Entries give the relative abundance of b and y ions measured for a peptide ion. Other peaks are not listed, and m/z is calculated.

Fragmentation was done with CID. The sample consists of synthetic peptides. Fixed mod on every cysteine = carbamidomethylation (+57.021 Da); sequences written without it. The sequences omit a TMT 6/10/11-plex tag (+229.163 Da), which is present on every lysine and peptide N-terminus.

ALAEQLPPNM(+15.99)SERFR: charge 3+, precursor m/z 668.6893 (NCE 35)
485.328=250 b3;
575.277=500 y9 2+;
614.371=500 b4;
742.430=999 b5;
855.514=999 b6;
915.474=250 b14 2+

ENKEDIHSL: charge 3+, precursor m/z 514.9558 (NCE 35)
219.134=20 y2;
356.193=30 y3;
469.277=120 y4;
480.282=30 b4 2+;
537.795=999 b5 2+;
594.337=360 b6 2+;
662.867=180 b7 2+

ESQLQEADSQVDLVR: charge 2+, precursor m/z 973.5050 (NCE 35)
359.213=90 b1;
387.271=240 y3;
446.245=60 b2;
502.298=40 y4;
574.303=210 b3;
601.367=30 y5;
686.857=10 y12 2+;
687.387=190 b4;
729.425=30 y6;
815.446=210 b5;
816.457=999 y7;
931.484=90 y8;
944.489=260 b6;
1002.521=190 y9;
1015.526=120 b7;
1130.553=799 b8;
1131.564=400 y10;
1217.585=40 b9;
1259.623=120 y11;
1345.643=50 b10;
1372.707=130 y12;
1444.712=60 b11;
1500.765=30 y13;
1559.739=300 b12;
1587.797=160 y14;
1672.823=40 b13;
1771.891=90 b14

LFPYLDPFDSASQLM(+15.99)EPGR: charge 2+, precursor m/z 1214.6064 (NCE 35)
343.254=30 b1;
490.323=220 b2;
587.375=10 b3;
605.271=10 y5;
718.355=10 y6;
750.439=60 b4;
863.523=90 b5;
933.446=20 y8;
969.949=10 y17 2+;
978.550=999 b6;
1004.483=10 y9;
1043.483=50 y18 2+;
1091.515=240 y10;
1222.671=10 b8;
1337.698=250 b9;
1450.663=749 y13;
1495.767=20 b11;
1565.690=80 y14;
1582.799=10 b12;
1678.774=20 y15;
1710.858=20 b13;
1823.942=20 b14;
1841.837=10 y16;
1938.890=150 y17

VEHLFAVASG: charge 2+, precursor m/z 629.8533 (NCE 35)
333.177=10 y4;
404.214=20 y5;
428.250=150 b5 2+;
463.768=879 b6 2+;
513.303=989 b7 2+;
548.821=999 b8 2+;
551.282=20 y6;
592.337=390 b9 2+;
595.340=100 b3;
708.424=50 b4;
855.493=70 b5;
926.530=70 b6;
1025.598=30 b7

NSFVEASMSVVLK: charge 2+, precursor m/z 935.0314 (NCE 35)
344.213=180 b1;
376.276=519 y1;
431.245=290 b2;
489.360=609 y2;
532.323=30 y8 2+;
578.314=609 b3;
588.428=559 y3;
677.382=599 b4;
687.497=210 y4;
719.912=20 y11 2+;
763.429=20 y12 2+;
774.529=490 y5;
806.425=999 b5;
877.462=639 b6;
905.569=340 y6;
964.494=380 b7;
992.601=569 y7;
1063.638=739 y8;
1095.534=210 b8;
1182.566=290 b9;
1192.681=679 y9;
1281.635=170 b10;
1291.749=360 y10;
1380.703=450 b11;
1438.818=160 y11;
1493.787=250 b12;
1525.850=160 y12

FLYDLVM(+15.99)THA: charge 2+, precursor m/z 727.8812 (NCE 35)
227.114=154 y2;
328.162=154 y3;
377.239=154 b1;
475.197=230 y4;
483.223=154 y8 2+;
490.323=230 b2;
574.265=154 y5;
653.386=154 b3;
683.357=999 b9 2+;
687.349=692 y6;
768.413=999 b4;
802.376=77 y7;
881.497=307 b5;
965.440=77 y8;
980.565=768 b6;
1127.601=461 b7;
1228.649=384 b8

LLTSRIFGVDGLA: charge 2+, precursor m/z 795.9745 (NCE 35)
343.254=40 b1;
456.338=30 b2;
531.277=20 y6;
557.386=20 b3;
559.350=30 b8 2+;
608.884=50 b9 2+;
644.418=20 b4;
666.398=999 b10 2+;
694.909=180 b11 2+;
751.451=240 b12 2+;
913.603=10 b6;
1034.563=20 y10;
1060.672=20 b7;
1117.693=10 b8;
1135.611=50 y11;
1216.761=30 b9;
1248.695=70 y12;
1388.810=10 b11

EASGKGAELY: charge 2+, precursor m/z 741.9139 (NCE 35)
359.213=90 b1;
430.250=50 b2;
466.284=90 b5 2+;
495.245=60 y4;
517.282=50 b3;
530.314=180 b7 2+;
574.303=20 b4;
594.835=999 b8 2+;
651.377=669 b9 2+;
909.524=20 y6;
931.561=10 b5;
966.546=60 y7;
1053.578=80 y8;
1124.615=120 y9;
1188.662=10 b8

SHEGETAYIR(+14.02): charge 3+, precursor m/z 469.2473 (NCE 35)
189.135=190 y1;
227.634=200 b2 2+;
268.663=10 y4 2+;
292.156=559 b3 2+;
302.219=210 y2;
317.202=60 b1;
319.187=50 y5 2+;
320.666=629 b4 2+;
383.708=20 y6 2+;
385.188=919 b5 2+;
412.219=140 y7 2+;
435.711=450 b6 2+;
454.261=999 b2;
465.282=140 y3;
536.319=669 y4;
545.270=10 y9 2+;
552.762=70 b8 2+;
583.304=130 b3;
609.304=30 b9 2+;
637.367=759 y5;
640.325=70 b4;
766.409=150 y6;
769.368=130 b5;
823.431=300 y7;
952.473=30 y8

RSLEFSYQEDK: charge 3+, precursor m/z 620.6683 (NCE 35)
193.639=10 b1 2+;
237.155=30 b2 2+;
293.697=40 b3 2+;
358.219=290 b4 2+;
374.706=20 y4 2+;
376.276=999 y1;
386.271=20 b1;
431.753=130 b5 2+;
456.237=30 y5 2+;
473.303=50 b2;
475.269=410 b6 2+;
491.303=609 y2;
556.801=539 b7 2+;
573.287=10 y7 2+;
586.387=30 b3;
685.351=589 b9 2+;
694.351=90 y9 2+;
715.430=110 b4;
742.865=889 b10 2+;
748.404=370 y4;
862.498=70 b5;
911.467=80 y5;
949.530=120 b6;
998.499=50 y6;
1112.594=110 b7;
1145.568=50 y7;
1240.652=20 b8;
1274.610=10 y8;
1387.694=10 y9

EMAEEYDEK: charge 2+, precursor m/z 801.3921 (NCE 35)
359.213=210 b1;
376.276=240 y1;
490.253=200 b2;
505.318=949 y2;
561.290=180 b3;
620.345=150 y3;
622.289=20 y8 2+;
690.333=300 b4;
783.409=400 y4;
819.376=310 b5;
912.451=200 y5;
982.439=120 b6;
1041.494=160 y6;
1097.466=999 b7;
1112.531=190 y7;
1226.508=180 b8;
1243.571=220 y8